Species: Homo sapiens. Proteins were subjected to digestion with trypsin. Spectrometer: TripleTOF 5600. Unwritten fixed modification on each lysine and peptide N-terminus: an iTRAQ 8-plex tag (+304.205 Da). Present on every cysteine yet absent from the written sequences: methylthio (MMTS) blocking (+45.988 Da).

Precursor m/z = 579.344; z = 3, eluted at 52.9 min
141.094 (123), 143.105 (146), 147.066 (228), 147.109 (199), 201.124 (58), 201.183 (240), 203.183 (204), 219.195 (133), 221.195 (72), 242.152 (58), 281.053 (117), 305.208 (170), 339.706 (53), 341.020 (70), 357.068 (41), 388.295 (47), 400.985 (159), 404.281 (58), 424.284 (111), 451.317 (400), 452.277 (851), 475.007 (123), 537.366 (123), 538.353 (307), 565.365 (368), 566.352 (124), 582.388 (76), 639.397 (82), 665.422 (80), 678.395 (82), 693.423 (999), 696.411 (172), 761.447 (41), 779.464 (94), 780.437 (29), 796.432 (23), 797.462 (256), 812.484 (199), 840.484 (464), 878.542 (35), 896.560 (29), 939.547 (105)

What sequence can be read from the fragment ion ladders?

Neutral mass 1735.010 Da (precursor m/z 579.344, 3+).

For the y series, read from the C-terminus and start from water plus a proton (19.018):
y1 451.317: +432.299 = K(+304.21)
y2 538.353: +87.036 = S
y3 639.397: +101.044 = T
y4 696.411: +57.014 = G
y5 797.462: +101.051 = T
Last y -> MH+ (whole peptide): 938.56 = an unread stretch

The b-ion series, read from the N-terminus, with a start of 1.007 (one proton):
b1 452.277: +451.270 = F with the terminal +304.21
b2 565.365: +113.088 = L/I
b3 693.423: +128.058 = Q
b4 840.484: +147.061 = F
b5 939.547: +99.063 = V

The peptide in the match is FLQFVTGTSK, at 1735.013 Da by calculation. These steps cannot tell L from I.

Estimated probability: 99%
Ions assigned: y1 451.317; y2 538.353; y3 639.397; y4 696.411; y5 797.462; b1 452.277; b2 565.365; b3 693.423; b4 840.484; b5 939.547; y4-H2O^2 339.706; y5-H2O 779.464; y5-NH3 780.437; a1 424.284; a2 537.366; a3 665.422; internal VT 201.124